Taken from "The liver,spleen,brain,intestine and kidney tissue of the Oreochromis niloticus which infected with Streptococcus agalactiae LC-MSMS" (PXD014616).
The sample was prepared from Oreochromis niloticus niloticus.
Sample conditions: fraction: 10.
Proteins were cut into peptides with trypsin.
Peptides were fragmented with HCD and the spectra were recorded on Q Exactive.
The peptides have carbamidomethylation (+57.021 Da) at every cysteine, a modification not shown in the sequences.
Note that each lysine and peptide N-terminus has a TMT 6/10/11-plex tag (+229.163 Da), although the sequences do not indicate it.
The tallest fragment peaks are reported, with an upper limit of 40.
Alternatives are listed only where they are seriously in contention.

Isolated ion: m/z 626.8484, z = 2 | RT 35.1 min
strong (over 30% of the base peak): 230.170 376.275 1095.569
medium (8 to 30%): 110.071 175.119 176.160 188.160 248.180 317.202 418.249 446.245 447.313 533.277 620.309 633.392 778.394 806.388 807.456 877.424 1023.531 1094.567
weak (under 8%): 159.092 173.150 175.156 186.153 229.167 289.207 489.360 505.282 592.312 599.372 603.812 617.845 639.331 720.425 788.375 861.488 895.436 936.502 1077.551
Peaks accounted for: imm. W 159.092; tag ion 230.170; a1 289.207; b1 317.202; y1 376.275; a2 418.249; b2 446.245; y2 447.313; a3 505.282; b3 533.277; a4 592.312; p-H2O²⁺ 617.845; b4 620.309; y3 633.392; y4 720.425; a5 778.394; b5-H2O 788.375; b5 806.388; y5 807.456; b6 877.424; y6 936.502
What it could be: {"SESSWAK": 0.99}
Modified residues: only the fixed ones
Molecular formula: C50[13C]8H91N11[15N]2O17
Cleavages seen: 6 of 6
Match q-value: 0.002
Taxon: Oreochromis niloticus
Cleavage: one end was not made by the enzyme